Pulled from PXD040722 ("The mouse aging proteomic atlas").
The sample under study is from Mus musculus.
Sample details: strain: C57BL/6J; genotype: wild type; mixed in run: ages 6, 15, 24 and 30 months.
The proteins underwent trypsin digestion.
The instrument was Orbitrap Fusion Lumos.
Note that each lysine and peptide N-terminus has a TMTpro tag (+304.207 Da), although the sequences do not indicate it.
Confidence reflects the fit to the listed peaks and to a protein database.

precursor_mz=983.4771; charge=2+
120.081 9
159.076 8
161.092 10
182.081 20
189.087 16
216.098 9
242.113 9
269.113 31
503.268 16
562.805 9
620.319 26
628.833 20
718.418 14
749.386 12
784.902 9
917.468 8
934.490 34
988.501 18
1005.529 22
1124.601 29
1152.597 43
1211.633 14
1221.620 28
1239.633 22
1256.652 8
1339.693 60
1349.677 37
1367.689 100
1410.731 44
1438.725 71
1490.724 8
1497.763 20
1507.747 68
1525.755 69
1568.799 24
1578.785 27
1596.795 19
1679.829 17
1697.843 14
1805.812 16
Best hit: RQESEAFSQASATSY
Chance of being right: 0.99
Modified residues: only the fixed ones | Elemental formula: C77[13C]7H129N21[15N]2O31 | Calculated mass: 1964.9400 Da | Precursor error: -0.2 ppm | Matched intensity: 90% | Bond coverage: 11 of 14 | From protein: Myomesin-1 (Myom1, Q62234) | Observed mass: 1964.940 Da | Peptide ends: one end was not made by the enzyme | Order not shown by the fragments: R1-E3, S4-E5
Ions assigned: 182.081 y1; 269.113 y2; 718.418 b3; 934.490 b5; 1005.529 b6; 1152.597 b7; 1239.633 b8; 620.319 b8 2+; 1367.689 b9; 1438.725 b10; 1525.755 b11; 1596.795 b12; 1697.843 b13; 917.468 b5-NH3; 988.501 b6-NH3; 1221.620 b8-H2O; 1349.677 b9-H2O; 1507.747 b11-H2O; 1578.785 b12-H2O; 1679.829 b13-H2O; 1124.601 a7; 1211.633 a8; 1339.693 a9; 1410.731 a10; 1497.763 a11; 1568.799 a12; 159.076 int(AS); 161.092 int(TS-CO); 189.087 int(TS); 216.098 int(SQ); 120.081 imm. F